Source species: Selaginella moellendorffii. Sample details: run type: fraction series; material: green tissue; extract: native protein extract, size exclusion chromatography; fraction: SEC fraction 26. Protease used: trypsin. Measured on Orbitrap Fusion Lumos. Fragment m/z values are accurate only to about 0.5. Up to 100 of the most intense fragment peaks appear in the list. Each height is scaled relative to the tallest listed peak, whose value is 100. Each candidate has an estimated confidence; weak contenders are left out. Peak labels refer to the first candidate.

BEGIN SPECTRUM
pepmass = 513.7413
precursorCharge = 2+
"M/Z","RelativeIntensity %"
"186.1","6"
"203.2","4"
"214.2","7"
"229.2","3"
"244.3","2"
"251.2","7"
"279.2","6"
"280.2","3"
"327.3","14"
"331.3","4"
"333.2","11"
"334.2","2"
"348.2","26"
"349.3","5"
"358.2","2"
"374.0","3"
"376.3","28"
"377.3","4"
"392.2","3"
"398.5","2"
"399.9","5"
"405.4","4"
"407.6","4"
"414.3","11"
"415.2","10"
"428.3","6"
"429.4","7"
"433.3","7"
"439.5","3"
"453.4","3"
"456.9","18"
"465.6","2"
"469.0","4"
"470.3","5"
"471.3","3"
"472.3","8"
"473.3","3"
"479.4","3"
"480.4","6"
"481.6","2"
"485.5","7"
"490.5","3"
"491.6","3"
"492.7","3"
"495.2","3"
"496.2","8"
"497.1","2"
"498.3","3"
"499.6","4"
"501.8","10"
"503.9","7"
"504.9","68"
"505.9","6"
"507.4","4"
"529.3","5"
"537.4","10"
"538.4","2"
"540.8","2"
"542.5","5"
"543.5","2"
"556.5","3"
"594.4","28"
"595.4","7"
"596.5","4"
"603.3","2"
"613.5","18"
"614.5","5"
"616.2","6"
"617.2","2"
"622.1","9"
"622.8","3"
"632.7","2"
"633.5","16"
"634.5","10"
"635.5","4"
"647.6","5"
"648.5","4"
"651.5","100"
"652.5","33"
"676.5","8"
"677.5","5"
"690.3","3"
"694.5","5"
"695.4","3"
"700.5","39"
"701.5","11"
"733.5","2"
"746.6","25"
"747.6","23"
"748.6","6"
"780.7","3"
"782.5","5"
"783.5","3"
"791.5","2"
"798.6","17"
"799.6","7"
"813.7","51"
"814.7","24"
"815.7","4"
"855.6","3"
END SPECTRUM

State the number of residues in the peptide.
Length: 12 residues.

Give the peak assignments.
{"y(3)": 333.2, "y(4)": 480.4, "y(5)": 537.4, "y(6)": 594.4, "y(7)": 651.5, "y(8)": 798.6, "y(10)(2+)": 456.9, "b(4)": 229.2, "b(5)": 376.3, "b(6)": 433.3, "b(9)": 694.5, "y(7)-H2O": 633.5, "b(5)-H2O": 358.2, "b(7)-H2O": 472.3, "b(8)-H2O": 529.3, "b(9)-H2O": 676.5, "a(5)": 348.2, "precursor-H2O(2+)": 504.9, "b(5) 13C": 377.3, "b(7)-H2O 13C": 473.3, "y(5) 13C": 538.4, "y(6) 13C": 595.4, "y(7) 13C": 652.5, "b(9)-H2O 13C": 677.5, "b(9) 13C": 695.4, "y(8) 13C": 799.6}

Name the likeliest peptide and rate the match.
1) GGGGFGGGFGTR (prob. 99%)

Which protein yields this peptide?
RRM domain-containing protein (SELMODRAFT_15428, D8QNN8), residues 99 to 110.